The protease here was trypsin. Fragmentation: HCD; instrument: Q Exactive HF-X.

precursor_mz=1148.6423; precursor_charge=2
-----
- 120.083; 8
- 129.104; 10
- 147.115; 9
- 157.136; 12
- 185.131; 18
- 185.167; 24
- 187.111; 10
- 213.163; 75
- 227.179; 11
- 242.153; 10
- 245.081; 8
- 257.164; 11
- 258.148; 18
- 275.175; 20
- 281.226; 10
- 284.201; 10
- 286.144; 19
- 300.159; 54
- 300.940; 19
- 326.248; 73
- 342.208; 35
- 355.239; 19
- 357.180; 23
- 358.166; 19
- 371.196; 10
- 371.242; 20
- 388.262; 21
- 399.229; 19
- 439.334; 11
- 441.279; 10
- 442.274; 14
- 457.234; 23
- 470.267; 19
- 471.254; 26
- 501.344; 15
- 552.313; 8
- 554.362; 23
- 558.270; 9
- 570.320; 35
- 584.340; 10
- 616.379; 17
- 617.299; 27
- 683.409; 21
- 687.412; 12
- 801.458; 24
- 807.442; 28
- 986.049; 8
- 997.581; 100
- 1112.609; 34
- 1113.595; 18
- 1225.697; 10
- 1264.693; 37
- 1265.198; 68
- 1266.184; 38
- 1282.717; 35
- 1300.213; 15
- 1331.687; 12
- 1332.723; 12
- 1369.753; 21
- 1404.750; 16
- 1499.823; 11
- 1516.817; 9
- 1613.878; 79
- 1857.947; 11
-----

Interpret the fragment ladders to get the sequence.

Precursor record: m/z 1148.6423 | charge 2+ | neutral mass 2295.270 Da.

Here is the y series, read from the C-terminus and starting from water plus a proton (19.018):
y1 147.115: +128.097 = K
y2 275.175: +128.060 = Q
y3 388.262: +113.087 = L/I
y4 501.344: +113.082 = L/I
y5 616.379: +115.035 = D
y6 687.412: +71.033 = A
y7 801.458: +114.046 = N
y9 997.581: +196.123 = a gap that could be P + V
y10 1112.609: +115.028 = D
y11 1225.697: +113.088 = L/I
y12 1282.717: +57.020 = G
y13 1369.753: +87.036 = S
y14 1516.817: +147.064 = F
y15 1613.878: +97.061 = P
y17 1857.947: +244.069 = a gap that could be D + E, or M(+15.99) + P
Final y -> MH+: 438.33 = unidentified residues

b ladder from the N-terminus, baseline proton = 1.007:
b2 213.163: +212.156 = a gap that could be L/I + V
b3 326.248: +113.085 = L/I
b4 439.334: +113.086 = L/I
b5 554.362: +115.028 = D
b6 683.409: +129.047 = E

Putting the steps together: (212.156 Da)LLDEPFSGLD(196.123 Da)NADLLQK. This is not a full sequence. Any L could be I.

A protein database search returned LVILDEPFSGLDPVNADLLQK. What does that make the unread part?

Gap 212.156 -> LV (212.152)
Gap 196.123 -> PV (196.121)
Whole peptide: calculated 2295.236 Da, measured 2295.270.

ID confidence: 0.99
Fragment ions: immonium F (120.083), y1-18 (129.104), y1 (147.115), a2 (185.167), b2 (213.163), internal IL (227.179), internal LQ (242.153), internal DE (245.081), y2-18 (257.164), y2-17 (258.148), y2 (275.175), internal GLD (286.144), internal ADL (300.159), b3 (326.248), internal ILD (342.208), internal LLQ (355.239), internal LDE (358.166), y3 (388.262), b4 (439.334), internal VILD (441.279), internal DLLQ (470.267), internal ILDE (471.254), y4 (501.344), b5 (554.362), y5 (616.379), internal PFSGLD (617.299), b6 (683.409), y6 (687.412), y7 (801.458), y15^2+ (807.442), y9 (997.581), y10 (1112.609), y11 (1225.697), y12 (1282.717), y13 (1369.753), y14 (1516.817), y15 (1613.878), y17 (1857.947)